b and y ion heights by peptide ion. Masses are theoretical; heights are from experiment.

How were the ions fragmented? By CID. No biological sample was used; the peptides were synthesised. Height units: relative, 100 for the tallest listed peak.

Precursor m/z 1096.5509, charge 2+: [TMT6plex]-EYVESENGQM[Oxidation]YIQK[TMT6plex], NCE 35
359.213	16	b1
376.276	18	y1
504.334	29	y2
522.276	29	b2
617.418	16	y3
621.345	29	b3
750.387	53	b4
780.482	18	y4
837.419	13	b5
927.517	8	y5
966.462	29	b6
1055.576	100	y6
1080.505	16	b7
1112.597	8	y7
1137.526	8	b8
1226.640	18	y8
1265.585	18	b9
1355.683	5	y9
1412.620	8	b10
1442.715	21	y10
1571.757	13	y11
1575.683	8	b11
1670.826	5	y12
1688.768	11	b12
1816.826	8	b13
1833.889	3	y13

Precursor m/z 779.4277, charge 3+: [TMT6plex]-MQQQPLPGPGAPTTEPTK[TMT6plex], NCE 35
287.692	2	y3(2+)
352.213	3	y4(2+)
376.276	6	y1
477.323	1	y2
489.269	2	b2
501.787	19	y7(2+)
537.306	1	y8(2+)
565.816	1	y9(2+)
574.376	31	y3
614.343	11	y10(2+)
617.328	3	b3
642.854	1	y11(2+)
691.380	100	y12(2+)
703.419	6	y4
745.386	17	b4
747.922	35	y13(2+)
796.448	7	y14(2+)
804.466	4	y5
842.439	1	b5
860.478	2	y15(2+)
905.514	2	y6
924.507	2	y16(2+)
955.523	75	b6
988.536	1	y17(2+)
1002.567	41	y7
1052.576	1	b7
1073.604	3	y8
1109.598	7	b8
1227.678	3	y10
1334.709	13	b11
1381.752	4	y12

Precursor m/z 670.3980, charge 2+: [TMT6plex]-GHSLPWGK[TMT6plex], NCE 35
287.192	5	b1
376.276	10	y1
424.251	11	b2
433.297	14	y2
454.253	1	b6(2+)
511.283	27	b3
527.306	2	y7(2+)
619.377	6	y3
624.367	57	b4
716.429	100	y4
721.419	6	b5
829.513	17	y5
907.499	6	b6
916.545	17	y6
964.520	6	b7
1053.604	6	y7

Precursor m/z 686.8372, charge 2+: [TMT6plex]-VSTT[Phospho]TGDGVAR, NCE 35
246.156	3	y2
287.651	2	y6(2+)
329.239	15	b1
338.175	1	y7(2+)
345.224	5	y3
402.246	100	y4
416.271	6	b2
479.206	4	y9(2+)
517.273	12	y5
574.294	20	y6
675.342	70	y7
698.332	4	b4
799.380	3	b5
856.401	10	b6
957.404	4	y9
971.428	50	b7
1028.450	5	b8
1044.436	13	y10
1127.518	5	b9
1198.555	11	b10